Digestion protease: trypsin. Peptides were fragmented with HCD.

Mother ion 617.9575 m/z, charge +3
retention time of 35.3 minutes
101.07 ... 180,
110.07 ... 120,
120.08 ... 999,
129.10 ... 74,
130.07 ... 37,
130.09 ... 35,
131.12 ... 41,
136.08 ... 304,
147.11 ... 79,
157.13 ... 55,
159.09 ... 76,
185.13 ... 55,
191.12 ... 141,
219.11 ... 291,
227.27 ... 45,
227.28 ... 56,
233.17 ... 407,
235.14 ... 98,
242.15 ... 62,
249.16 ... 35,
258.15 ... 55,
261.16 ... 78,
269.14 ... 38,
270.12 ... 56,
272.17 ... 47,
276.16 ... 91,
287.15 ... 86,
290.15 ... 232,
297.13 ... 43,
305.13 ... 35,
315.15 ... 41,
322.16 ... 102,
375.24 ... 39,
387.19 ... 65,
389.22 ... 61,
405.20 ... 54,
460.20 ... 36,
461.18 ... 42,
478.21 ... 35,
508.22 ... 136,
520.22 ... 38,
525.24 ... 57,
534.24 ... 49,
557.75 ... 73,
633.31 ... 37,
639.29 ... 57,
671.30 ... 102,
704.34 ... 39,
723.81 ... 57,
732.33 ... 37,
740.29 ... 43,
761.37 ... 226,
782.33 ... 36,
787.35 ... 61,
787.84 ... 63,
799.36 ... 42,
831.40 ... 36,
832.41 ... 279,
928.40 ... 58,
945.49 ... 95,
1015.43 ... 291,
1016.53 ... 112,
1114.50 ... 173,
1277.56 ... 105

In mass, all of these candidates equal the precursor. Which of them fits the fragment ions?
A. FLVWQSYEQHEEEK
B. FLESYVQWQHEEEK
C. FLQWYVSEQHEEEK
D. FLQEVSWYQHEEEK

C - FLQWYVSEQHEEEK. Matching b and y ions: 8 for A, 7 for B, 16 for C and 9 for D.

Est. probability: 99%
Peaks accounted for: 101.07 is immonium Q | 110.07 is immonium H | 120.08 is immonium F | 129.10 is y1-H2O | 130.09 is y1-NH3 | 136.08 is immonium Y | 147.11 is y1 | 159.09 is immonium W | 233.17 is a2 | 242.15 is internal LQ | 258.15 is y2-H2O | 261.16 is b2 | 276.16 is y2 | 287.15 is internal QW-CO | 315.15 is internal QW | 387.19 is y3-H2O | 389.22 is b3 | 405.20 is y3 | 478.21 is internal QWY | 508.22 is y8++ | 534.24 is y4 | 557.75 is y9++ | 639.29 is y10++ | 671.30 is y5 | 723.81 is y11-NH3++ | 732.33 is y11++ | 782.33 is y6-NH3 | 787.35 is y12-H2O++ | 787.84 is y12-NH3++ | 799.36 is y6 | 928.40 is y7 | 1015.43 is y8 | 1114.50 is y9 | 1277.56 is y10